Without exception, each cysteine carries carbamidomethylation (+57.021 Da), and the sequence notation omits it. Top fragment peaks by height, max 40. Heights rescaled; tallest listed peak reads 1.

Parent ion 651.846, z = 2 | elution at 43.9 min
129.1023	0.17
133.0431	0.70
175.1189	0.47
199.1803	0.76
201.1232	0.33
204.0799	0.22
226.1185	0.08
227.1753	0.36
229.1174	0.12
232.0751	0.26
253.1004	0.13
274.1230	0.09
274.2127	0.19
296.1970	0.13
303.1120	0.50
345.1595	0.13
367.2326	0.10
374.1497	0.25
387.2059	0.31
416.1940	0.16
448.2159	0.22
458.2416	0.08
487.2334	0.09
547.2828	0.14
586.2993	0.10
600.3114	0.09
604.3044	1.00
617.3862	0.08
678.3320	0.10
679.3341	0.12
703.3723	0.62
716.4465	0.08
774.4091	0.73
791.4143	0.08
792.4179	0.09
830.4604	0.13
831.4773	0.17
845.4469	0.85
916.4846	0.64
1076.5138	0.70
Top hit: LLCAAAVGVSADR
Match confidence: 0.99
Elemental formula: C54H95N17O18S | Matched intensity: 81%
Fragment assignments:
129.1023	0.17 = n/a
133.0431	0.70 = C(cam) immonium
175.1189	0.47 = y1
199.1803	0.76 = a2
201.1232	0.33 = n/a
204.0799	0.22 = internal-CA-CO
226.1185	0.08 = n/a
227.1753	0.36 = b2
229.1174	0.12 = n/a
232.0751	0.26 = internal-CA
253.1004	0.13 = n/a
274.1230	0.09 = internal-LC
274.2127	0.19 = n/a
296.1970	0.13 = n/a
303.1120	0.50 = internal-CAA
345.1595	0.13 = internal-LCA
367.2326	0.10 = n/a
374.1497	0.25 = internal-CAAA
387.2059	0.31 = b3
416.1940	0.16 = internal-LCAA
448.2159	0.22 = y4
458.2416	0.08 = b4
487.2334	0.09 = n/a
547.2828	0.14 = y5
586.2993	0.10 = y6-H2O
600.3114	0.09 = b6
604.3044	1.00 = y6
617.3862	0.08 = n/a
678.3320	0.10 = n/a
679.3341	0.12 = n/a
703.3723	0.62 = y7
716.4465	0.08 = n/a
774.4091	0.73 = y8
791.4143	0.08 = n/a
792.4179	0.09 = n/a
830.4604	0.13 = n/a
831.4773	0.17 = n/a
845.4469	0.85 = y9
916.4846	0.64 = y10
1076.5138	0.70 = y11

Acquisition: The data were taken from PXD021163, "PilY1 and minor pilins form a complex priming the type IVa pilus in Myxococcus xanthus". The analysed material came from Myxococcus xanthus DK 1622. Recorded for this sample: strain: DK1622 derivative. The enzyme used for digestion was trypsin. MS used: Q Exactive.